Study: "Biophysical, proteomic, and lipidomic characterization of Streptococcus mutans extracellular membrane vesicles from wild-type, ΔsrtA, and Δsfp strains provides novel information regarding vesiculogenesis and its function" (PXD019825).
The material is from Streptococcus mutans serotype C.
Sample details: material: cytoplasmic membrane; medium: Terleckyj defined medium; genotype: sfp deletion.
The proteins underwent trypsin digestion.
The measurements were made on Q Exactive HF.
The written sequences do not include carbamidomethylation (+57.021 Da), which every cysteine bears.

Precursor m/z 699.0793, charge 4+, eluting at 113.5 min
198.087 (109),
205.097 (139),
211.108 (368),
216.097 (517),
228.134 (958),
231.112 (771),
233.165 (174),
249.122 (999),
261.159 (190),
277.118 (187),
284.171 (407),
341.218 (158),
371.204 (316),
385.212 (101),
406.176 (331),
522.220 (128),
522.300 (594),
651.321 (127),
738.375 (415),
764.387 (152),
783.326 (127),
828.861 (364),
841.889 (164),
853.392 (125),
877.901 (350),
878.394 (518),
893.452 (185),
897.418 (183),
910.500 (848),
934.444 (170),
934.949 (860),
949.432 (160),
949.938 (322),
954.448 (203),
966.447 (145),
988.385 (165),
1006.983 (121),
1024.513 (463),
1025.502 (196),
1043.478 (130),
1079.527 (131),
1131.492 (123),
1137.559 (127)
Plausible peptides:
- EFFGSSQLSQFMDQHNPLSELSHK: probable, 90%
Chemical formula: C123H181N33O40S; Explained intensity: 34%; Cleavages seen: 7 of 23; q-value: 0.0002; Protein: DNA-directed RNA polymerase subunit beta (rpoB, Q8DS46); Protein positions: 464-487; Neutral mass: 2792.288 Da; Stretches of unproven order: E1-F2, F3-Q7, S9-Q10, F11-N16, P17-L21, H23-K24
Fragment matches: 249.122 [a2], 277.118 [b2], 284.171 [y2], 371.204 [y3], 406.176 [b3-H2O], 783.326 [b7], 841.889 [y14²⁺], 878.394 [b8-H2O], 897.418 [y15-NH3²⁺], 910.500 [y8], 949.432 [y16²⁺], 949.938 [y16²⁺ M+1]